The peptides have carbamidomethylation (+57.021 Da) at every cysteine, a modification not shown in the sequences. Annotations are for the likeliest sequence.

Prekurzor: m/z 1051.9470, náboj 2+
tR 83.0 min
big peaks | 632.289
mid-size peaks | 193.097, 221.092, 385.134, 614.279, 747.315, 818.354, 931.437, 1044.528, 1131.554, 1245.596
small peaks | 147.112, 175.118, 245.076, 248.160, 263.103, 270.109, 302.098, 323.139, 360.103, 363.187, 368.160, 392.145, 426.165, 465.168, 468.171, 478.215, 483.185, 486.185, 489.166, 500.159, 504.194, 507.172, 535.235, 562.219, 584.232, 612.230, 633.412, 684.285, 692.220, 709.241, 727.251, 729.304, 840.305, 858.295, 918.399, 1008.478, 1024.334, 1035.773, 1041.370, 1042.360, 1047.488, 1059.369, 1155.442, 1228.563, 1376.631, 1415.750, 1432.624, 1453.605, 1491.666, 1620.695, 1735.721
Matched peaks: y1 147.112, a2 193.097, b2 221.092, int DE 245.076, y2 248.160, int FD 263.103, int DPG 270.109, int DED 360.103, y3 363.187, b3 368.160, int DPGD 385.134, int FDE 392.145, int YFD 426.165, y4 478.215, b4 483.185, int PGDDT 486.185, int FDED 507.172, y5 535.235, a5 584.232, b5 612.230, y6-H2O 614.279, y6 632.289, b6-H2O 709.241, b6 727.251, y7-H2O 729.304, y7 747.315, y8 818.354, b7 858.295, y9 931.437, b9-H2O 1041.370, y10 1044.528, b9 1059.369, y11 1131.554, b10-NH3 1155.442, y12-NH3 1228.563, y12 1245.596, y13 1376.631, b13-H2O 1453.605, y14 1491.666, y15 1620.695, y16 1735.721
Interpretation: GYFDEDMNSILADPGDDTK
Conf.: 0.99
Modified residues: none
Error: +0.4 ppm
Source protein: Epiplakin (Eppk1, Q8R0W0)
Species: Mus musculus
Observed mass: 2101.879 Da

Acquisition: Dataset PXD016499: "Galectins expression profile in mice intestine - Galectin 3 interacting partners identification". The sample under study is from Mus musculus. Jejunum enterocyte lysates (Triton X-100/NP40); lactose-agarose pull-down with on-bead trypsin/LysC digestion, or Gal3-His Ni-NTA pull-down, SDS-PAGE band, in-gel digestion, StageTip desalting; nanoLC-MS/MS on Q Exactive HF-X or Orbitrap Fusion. Sample details: strain: C57BL/6; material: jejunum enterocytes. The proteins underwent trypsin digestion. The peptide ions were fragmented by HCD.